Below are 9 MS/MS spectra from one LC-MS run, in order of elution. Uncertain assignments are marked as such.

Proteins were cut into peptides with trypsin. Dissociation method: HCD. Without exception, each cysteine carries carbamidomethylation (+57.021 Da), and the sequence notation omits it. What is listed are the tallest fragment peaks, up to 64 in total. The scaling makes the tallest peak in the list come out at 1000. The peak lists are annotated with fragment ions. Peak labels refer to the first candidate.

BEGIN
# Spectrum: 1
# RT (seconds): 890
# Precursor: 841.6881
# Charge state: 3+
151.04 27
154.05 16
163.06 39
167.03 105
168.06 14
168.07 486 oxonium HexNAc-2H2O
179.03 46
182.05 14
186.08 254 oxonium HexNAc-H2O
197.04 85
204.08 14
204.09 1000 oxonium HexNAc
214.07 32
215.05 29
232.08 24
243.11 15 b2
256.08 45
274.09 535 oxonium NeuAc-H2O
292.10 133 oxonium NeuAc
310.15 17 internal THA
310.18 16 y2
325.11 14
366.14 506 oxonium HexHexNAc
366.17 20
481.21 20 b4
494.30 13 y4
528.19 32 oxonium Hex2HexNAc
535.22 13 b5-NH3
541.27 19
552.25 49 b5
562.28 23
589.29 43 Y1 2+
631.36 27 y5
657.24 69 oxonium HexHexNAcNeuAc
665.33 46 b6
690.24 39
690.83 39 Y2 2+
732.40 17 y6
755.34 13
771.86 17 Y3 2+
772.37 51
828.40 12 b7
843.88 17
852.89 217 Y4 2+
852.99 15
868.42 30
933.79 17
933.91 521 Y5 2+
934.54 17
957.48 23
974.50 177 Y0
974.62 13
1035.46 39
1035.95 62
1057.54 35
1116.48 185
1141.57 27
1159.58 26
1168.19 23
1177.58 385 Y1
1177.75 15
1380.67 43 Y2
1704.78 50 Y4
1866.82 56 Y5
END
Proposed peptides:
- N[Glycan:HexNAc3Hex4NeuAc1]QTHAIYK - high, 90%

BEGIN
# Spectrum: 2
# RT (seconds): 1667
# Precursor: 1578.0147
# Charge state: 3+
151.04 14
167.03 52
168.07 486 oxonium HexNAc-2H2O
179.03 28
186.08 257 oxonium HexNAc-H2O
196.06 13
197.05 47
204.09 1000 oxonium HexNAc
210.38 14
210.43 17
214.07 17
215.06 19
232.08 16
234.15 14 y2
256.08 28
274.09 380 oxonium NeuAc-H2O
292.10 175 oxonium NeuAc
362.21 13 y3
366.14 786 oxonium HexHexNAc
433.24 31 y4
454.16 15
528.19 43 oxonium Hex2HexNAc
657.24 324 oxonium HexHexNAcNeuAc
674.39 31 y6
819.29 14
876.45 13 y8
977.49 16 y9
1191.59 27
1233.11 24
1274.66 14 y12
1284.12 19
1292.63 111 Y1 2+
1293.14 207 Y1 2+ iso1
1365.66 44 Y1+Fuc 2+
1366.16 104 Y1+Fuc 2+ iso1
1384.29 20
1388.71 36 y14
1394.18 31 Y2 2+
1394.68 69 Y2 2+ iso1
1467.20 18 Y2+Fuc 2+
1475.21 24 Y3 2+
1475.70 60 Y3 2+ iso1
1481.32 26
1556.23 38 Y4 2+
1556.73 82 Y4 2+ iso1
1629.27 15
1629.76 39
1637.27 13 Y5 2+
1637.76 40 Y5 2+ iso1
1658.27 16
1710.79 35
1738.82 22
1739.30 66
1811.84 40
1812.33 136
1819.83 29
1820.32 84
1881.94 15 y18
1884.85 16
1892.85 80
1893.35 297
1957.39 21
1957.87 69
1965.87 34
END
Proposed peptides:
- NN[Glycan:HexNAc4Hex5Fuc1NeuAc2]ATVHEQVGGPSLTSDLQAQSK - high, 90%

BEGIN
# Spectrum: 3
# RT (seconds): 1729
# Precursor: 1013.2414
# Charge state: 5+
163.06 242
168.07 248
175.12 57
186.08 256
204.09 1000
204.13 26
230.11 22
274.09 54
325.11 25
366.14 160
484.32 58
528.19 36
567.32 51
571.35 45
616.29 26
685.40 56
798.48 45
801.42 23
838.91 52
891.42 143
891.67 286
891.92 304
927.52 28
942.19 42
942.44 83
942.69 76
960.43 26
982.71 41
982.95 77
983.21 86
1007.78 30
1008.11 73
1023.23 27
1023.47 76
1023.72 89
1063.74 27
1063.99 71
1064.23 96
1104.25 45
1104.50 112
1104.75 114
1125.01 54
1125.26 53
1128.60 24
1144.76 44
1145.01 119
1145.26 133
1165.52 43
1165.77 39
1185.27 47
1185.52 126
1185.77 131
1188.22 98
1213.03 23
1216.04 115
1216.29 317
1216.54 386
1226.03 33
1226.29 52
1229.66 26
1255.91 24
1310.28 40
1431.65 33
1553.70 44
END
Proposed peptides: no reliable match

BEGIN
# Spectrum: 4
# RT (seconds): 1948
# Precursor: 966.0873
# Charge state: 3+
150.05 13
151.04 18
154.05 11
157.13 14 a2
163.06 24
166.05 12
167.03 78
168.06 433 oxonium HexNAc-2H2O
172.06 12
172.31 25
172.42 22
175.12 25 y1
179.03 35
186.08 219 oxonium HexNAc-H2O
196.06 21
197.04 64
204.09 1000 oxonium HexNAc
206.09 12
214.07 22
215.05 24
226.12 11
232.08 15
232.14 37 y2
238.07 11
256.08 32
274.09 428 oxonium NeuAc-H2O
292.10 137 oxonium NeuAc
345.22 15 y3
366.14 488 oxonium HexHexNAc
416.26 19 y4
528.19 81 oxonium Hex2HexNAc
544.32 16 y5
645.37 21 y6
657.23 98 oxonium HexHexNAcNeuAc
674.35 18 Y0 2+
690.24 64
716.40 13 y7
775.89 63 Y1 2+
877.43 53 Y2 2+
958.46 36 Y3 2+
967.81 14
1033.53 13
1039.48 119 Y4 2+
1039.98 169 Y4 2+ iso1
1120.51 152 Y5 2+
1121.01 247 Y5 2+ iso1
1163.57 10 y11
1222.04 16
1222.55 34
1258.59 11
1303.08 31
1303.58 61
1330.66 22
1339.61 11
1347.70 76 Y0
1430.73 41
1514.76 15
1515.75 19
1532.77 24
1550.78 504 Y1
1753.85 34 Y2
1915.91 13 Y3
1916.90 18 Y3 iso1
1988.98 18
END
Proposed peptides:
- ALGFEN[Glycan:HexNAc3Hex4NeuAc1]ATQALGR - high, 90%

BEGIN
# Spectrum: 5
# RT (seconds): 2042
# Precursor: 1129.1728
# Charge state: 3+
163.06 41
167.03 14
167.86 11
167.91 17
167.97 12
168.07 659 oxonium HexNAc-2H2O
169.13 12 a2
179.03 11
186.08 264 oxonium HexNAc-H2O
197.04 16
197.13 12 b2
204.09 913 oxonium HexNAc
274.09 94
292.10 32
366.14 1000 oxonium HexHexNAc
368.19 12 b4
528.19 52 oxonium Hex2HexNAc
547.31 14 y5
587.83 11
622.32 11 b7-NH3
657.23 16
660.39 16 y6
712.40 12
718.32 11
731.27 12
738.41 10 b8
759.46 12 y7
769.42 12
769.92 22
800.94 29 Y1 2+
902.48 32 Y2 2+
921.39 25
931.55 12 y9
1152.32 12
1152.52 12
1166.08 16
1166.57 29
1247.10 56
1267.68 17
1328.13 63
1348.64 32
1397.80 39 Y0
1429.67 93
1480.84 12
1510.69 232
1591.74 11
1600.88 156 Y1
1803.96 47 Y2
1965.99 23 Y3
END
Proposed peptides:
- VPGNVTAVLGETLK plus an N-glycan near 1988 Da; its composition is open - high, 90%

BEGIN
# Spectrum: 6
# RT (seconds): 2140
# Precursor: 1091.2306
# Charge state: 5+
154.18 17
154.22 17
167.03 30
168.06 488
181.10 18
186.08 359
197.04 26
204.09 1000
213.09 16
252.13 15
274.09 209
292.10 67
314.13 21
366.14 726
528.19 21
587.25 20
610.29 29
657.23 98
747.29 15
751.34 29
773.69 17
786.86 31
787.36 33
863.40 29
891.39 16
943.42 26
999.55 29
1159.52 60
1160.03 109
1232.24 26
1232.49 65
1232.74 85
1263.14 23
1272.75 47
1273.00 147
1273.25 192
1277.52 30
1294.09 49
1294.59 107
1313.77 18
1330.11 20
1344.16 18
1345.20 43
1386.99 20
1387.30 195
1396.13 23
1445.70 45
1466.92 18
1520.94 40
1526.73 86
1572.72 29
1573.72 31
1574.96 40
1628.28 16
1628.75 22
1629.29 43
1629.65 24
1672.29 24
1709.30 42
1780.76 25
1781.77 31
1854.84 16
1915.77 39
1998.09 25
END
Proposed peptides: unassigned

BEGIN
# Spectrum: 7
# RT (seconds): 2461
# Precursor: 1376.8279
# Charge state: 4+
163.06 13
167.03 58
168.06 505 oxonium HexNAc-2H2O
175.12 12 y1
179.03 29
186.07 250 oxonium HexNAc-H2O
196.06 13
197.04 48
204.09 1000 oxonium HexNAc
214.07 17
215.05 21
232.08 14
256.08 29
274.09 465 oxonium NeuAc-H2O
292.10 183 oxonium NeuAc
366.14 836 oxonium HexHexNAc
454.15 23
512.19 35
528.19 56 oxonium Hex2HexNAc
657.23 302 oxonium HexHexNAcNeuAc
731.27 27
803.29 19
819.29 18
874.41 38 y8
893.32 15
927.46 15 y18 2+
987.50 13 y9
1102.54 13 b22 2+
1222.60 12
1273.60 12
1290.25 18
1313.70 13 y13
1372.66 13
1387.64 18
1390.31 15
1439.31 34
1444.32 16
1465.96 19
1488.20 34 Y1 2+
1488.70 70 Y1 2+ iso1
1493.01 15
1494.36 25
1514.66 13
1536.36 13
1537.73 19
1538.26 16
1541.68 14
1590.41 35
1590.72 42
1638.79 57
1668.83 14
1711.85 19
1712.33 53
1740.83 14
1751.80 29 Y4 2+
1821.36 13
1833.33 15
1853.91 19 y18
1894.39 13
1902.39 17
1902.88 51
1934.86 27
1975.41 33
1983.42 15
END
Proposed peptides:
- NISDGFDGIPDNVDAALALPAHSYSGR plus an N-glycan near 2732 Da; its composition is open - high, 90%

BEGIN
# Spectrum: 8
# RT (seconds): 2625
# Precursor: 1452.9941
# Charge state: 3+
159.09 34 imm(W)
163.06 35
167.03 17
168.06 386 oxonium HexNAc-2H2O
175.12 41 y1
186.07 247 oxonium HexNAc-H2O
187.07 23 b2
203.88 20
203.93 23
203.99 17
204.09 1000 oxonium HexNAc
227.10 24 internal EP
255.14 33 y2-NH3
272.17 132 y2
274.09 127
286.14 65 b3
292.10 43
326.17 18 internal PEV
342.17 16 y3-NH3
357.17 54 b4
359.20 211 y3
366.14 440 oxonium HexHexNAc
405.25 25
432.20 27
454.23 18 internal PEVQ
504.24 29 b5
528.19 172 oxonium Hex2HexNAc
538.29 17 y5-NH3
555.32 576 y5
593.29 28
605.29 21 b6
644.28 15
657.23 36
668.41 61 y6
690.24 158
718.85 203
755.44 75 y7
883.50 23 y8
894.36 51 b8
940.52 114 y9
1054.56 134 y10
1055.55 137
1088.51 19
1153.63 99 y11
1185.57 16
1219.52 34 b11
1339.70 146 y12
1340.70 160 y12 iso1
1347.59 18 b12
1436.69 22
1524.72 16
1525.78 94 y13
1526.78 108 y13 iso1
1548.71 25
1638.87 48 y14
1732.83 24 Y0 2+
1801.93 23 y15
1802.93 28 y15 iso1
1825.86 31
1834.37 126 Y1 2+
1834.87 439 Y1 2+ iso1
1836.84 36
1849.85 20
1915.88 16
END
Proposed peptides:
- DAVAFTCEPEVQNTTYLWWVNGQSLPVSPR plus an N-glycan near 892 Da; its composition is open - high, 90%

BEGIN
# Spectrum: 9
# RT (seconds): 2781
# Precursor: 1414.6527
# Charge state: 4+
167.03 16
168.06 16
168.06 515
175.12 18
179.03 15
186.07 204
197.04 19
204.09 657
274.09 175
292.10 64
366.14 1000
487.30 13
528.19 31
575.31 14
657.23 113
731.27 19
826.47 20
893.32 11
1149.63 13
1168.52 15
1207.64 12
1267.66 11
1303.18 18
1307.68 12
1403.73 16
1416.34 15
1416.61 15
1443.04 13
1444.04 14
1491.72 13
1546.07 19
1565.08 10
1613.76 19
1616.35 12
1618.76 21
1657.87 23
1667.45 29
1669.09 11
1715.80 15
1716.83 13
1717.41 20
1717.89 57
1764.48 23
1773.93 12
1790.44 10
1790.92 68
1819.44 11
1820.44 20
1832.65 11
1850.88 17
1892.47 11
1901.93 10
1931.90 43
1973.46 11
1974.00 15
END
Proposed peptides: no confident match